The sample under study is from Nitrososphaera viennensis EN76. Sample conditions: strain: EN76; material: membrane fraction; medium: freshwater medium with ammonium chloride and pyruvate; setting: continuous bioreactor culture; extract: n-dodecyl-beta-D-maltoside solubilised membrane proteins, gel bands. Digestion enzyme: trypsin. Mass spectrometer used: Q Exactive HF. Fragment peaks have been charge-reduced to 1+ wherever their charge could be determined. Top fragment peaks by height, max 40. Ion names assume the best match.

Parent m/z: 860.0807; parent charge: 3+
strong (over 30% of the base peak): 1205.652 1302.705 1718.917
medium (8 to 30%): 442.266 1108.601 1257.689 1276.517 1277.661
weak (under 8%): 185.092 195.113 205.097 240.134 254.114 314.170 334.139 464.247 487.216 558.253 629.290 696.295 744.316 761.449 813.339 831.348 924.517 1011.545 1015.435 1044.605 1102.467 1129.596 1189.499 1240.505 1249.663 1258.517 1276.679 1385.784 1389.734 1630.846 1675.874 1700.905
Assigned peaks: y7 761.45 | y8 +Y 924.52 | y9 +S 1011.55 | y10 +P 1108.60 | y11 +P 1205.65 | y12 +P 1302.71 | y13 +S 1389.73 | b5 487.22 | b6 +A 558.25 | b7 +A 629.29 | b8 +D 744.32 | b9 +S 831.35 | b11 +PS 1015.44 | b12 +S 1102.47 | b13 +S 1189.50 | b14 +S 1276.52 | b9-H2O 813.34 | b14-H2O 1258.52 | int(SP) 185.09 | int(PP) 195.11
Matches:
1) GDDKAAADSPSSSSPPPSYSTILATR (0.99)
Modifications: none | Mass error: +0.3 ppm | Taxon: Nitrososphaera viennensis | Residues the ladder does not order: G1-A5, P10-S11, S20-R26